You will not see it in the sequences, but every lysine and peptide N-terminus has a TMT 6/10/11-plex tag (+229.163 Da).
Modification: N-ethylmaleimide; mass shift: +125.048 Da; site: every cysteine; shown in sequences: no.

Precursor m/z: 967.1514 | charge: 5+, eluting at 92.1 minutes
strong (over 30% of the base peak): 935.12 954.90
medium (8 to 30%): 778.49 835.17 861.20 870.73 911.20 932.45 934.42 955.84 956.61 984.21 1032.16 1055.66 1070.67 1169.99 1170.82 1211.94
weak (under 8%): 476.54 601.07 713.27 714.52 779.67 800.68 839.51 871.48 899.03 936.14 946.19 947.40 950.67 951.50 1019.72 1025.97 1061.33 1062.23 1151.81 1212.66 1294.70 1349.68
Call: QSKPVTTPEEIAQVATISANGDKDIGNIISDAM(+15.99)KK
Match confidence: highly likely
Mods: oxidation on M33; Elemental formula: C196[13C]20H365N48[15N]5O67S; Calculated monoisotopic mass: 4830.7027 Da; Matched intensity: 35%; Cleavages seen: 10 of 34; Source protein: 60 kDa heat shock protein, mitochondrial (Hspd1, P63038); Neutral mass: 4830.721 Da; Order not shown by the fragments: Q1-T7, P8-E10, Q13-V14, T16-I17, N20-D31, A32-K35
Assignments:
951.50  y4
476.54  y4++
1211.94  y16++
861.20  y18+++ +SA
932.45  y20+++ +TI
1055.66  y24+++
601.07  b7++
778.49  b10++ +PEE
835.17  b11++ +I
870.73  b12++ +A
984.21  b14++ +QV
1019.72  b15++ +A
1169.99  b18++ +TIS
934.42  b13++ or y4-NH3

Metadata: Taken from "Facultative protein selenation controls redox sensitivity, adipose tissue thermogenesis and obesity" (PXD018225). Sample organism: Mus musculus. The proteins underwent trypsin digestion. Spectra from LTQ Orbitrap Velos, fragmentation method CID. Fragment tolerance: 0.5 m/z.